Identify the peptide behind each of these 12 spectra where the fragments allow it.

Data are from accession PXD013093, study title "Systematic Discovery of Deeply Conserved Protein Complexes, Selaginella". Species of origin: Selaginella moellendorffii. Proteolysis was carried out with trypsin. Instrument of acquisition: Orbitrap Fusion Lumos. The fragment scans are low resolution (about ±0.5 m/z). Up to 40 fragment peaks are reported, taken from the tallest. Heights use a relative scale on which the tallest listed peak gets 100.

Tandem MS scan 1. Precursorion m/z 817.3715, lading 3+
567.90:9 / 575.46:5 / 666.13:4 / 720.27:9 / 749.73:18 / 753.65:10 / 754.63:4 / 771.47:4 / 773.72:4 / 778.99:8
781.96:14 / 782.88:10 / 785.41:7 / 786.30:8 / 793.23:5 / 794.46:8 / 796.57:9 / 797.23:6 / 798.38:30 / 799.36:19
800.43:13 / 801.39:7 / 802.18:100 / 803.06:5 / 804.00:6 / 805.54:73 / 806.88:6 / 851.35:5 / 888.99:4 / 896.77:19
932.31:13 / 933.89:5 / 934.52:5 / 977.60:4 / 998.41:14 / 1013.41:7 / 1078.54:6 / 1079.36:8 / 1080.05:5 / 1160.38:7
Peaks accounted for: no ion series assigned
Suggested sequence: not identified

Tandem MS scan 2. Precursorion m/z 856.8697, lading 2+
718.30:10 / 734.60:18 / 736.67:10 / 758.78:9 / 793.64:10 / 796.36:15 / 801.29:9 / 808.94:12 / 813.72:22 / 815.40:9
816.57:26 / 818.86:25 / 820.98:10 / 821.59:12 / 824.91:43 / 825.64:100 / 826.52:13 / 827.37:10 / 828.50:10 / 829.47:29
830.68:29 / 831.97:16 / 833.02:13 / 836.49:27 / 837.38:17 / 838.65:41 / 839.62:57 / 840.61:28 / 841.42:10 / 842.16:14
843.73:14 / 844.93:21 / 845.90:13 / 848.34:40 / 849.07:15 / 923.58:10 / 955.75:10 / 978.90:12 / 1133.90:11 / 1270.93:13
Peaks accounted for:
848.34: precursor-H2O(2+)
Suggested sequence: NYETSYHYM[+15.9949]TM[+15.9949]LK
Confidence: 0.30

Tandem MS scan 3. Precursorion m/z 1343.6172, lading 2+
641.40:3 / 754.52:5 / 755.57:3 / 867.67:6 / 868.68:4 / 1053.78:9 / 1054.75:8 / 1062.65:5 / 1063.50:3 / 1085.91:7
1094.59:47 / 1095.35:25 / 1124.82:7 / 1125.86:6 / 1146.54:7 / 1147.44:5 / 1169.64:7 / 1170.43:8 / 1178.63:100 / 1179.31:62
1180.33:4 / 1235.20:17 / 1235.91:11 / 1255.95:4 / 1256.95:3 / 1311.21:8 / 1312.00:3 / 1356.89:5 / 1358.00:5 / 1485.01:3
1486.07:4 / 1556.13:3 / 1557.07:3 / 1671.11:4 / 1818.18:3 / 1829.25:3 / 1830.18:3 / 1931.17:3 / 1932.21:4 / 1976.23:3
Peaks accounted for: no ion series assigned
Suggested sequence: unassigned

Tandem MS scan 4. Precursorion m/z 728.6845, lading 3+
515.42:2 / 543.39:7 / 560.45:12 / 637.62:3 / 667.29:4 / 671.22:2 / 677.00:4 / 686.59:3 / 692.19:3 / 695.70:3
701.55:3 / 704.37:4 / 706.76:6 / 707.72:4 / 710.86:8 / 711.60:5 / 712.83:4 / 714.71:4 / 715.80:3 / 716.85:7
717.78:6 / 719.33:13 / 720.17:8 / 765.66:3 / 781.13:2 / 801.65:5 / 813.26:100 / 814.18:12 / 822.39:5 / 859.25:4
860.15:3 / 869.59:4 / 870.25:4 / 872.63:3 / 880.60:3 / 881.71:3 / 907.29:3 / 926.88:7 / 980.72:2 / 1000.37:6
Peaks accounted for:
813.26: y16(2+)
560.45: b5
Suggested sequence: ANFNIPDGDDPVAIHLGSM[+15.9949]GK
Confidence: 0.70

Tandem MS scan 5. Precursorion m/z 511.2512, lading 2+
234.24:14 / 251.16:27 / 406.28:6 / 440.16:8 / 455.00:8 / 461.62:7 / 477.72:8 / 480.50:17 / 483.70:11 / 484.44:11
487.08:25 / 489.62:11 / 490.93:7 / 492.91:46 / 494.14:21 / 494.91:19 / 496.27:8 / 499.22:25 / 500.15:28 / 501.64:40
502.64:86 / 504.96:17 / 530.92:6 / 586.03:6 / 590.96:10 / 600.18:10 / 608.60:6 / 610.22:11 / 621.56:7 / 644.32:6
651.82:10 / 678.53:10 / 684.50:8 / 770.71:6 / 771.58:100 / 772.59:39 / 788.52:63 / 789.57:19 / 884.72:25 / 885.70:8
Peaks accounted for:
234.24: y2 +SK
684.50: y6
771.58: y7 +S
884.72: y8 +L
251.16: b2 +HL
788.52: b7
502.64: precursor-H2O(2+)
772.59: y7+i
789.57: b7+i
885.70: y8+i
Suggested sequence: HLSATYDSK
Confidence: 0.65

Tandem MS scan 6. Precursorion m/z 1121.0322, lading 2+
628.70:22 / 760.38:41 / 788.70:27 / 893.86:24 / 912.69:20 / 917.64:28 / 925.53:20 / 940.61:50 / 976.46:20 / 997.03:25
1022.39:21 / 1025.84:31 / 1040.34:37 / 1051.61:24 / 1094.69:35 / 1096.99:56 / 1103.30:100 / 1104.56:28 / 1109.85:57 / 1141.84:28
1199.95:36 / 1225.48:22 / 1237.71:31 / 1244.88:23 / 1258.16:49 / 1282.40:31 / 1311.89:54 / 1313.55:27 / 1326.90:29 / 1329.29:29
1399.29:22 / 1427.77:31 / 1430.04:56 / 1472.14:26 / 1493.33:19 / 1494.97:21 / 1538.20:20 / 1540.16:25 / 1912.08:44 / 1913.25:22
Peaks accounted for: no ion series assigned
Suggested sequence: unassigned

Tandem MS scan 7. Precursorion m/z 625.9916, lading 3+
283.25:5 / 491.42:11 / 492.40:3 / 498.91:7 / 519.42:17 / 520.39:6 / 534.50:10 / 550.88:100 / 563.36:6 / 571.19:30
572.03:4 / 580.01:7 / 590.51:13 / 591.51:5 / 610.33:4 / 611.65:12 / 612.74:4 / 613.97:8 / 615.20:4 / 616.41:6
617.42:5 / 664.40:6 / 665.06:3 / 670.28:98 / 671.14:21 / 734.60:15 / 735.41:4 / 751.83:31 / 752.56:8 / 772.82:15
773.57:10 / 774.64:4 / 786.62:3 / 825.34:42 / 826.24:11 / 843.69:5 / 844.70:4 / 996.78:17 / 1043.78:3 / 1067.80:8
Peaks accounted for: no ion series assigned
Suggested sequence: no peptide assigned

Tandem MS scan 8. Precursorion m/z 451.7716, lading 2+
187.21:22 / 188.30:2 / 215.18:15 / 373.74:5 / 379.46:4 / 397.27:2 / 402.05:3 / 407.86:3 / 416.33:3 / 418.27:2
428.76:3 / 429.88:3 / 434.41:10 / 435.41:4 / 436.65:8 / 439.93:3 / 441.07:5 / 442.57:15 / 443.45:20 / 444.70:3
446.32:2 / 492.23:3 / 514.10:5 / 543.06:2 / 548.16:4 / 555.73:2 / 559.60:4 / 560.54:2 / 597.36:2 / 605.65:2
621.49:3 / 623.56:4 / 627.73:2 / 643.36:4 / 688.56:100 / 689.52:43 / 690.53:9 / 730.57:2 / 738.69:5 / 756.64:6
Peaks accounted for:
559.60: y4
688.56: y5 +E
215.18: b2 +TL
643.36: b5 +EWI
756.64: b6 +L
738.69: b6-H2O
187.21: a2
689.52: y5+i
Suggested sequence: TLEWILK
Confidence: 0.70

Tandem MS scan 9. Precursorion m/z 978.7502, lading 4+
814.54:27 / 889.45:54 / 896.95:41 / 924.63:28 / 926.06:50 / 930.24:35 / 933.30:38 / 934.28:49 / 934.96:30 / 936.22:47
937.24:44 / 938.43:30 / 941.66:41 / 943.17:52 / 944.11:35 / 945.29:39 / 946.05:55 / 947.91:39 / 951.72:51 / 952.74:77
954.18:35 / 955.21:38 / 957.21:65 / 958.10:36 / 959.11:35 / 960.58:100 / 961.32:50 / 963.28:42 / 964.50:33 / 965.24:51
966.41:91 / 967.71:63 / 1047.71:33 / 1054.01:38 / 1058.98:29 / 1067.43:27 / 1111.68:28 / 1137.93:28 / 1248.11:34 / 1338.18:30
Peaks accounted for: no ion series assigned
Suggested sequence: none found

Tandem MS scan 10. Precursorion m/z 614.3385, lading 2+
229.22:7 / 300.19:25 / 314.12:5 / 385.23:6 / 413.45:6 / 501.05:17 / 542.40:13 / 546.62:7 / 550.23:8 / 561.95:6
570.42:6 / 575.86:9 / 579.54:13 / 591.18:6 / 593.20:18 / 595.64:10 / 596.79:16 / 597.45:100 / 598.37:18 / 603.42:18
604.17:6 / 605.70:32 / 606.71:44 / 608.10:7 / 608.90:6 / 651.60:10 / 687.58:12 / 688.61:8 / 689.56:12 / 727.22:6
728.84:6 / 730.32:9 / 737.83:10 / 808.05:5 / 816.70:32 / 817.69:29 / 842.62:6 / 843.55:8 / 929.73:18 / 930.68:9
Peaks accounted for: no ion series assigned
Suggested sequence: no peptide assigned

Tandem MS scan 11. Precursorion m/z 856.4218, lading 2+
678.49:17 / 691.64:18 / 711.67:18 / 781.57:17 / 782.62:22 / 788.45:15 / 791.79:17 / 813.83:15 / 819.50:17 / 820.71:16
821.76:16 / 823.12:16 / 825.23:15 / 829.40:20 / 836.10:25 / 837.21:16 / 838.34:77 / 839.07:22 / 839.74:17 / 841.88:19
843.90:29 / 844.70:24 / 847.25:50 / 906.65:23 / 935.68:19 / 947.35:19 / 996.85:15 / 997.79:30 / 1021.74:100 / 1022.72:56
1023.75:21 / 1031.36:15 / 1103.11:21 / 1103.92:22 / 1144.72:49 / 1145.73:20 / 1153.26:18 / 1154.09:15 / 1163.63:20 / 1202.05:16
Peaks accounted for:
1144.72: y10
847.25: precursor-H2O(2+)
1145.73: y10+i
Suggested sequence: NVQLIFSEDFGTEGR
Confidence: 0.30

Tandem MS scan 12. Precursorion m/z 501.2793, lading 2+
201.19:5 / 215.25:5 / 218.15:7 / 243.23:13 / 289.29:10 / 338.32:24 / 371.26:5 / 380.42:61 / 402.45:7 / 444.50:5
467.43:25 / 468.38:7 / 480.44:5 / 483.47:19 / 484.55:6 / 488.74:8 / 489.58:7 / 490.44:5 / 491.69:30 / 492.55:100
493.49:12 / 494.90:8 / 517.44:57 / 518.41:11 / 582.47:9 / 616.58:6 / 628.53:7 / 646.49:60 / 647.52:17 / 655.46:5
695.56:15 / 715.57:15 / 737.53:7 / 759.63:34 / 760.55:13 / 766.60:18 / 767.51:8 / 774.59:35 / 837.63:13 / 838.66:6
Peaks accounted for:
218.15: y2 +AK
289.29: y3 +A
402.45: y4 +L
517.44: y5 +D
646.49: y6 +E
759.63: y7 +L
380.42: y7(2+)
243.23: b2 +EI
201.19: y2-NH3
628.53: y6-H2O
338.32: b3-H2O
467.43: b4-H2O
582.47: b5-H2O
695.56: b6-H2O
766.60: b7-H2O
837.63: b8-H2O
215.25: a2
492.55: precursor-H2O(2+)
518.41: y5+i
647.52: y6+i
760.55: y7+i
767.51: b7-H2O+i
838.66: b8-H2O+i
Suggested sequence: EILEDLAAK
Confidence: 0.98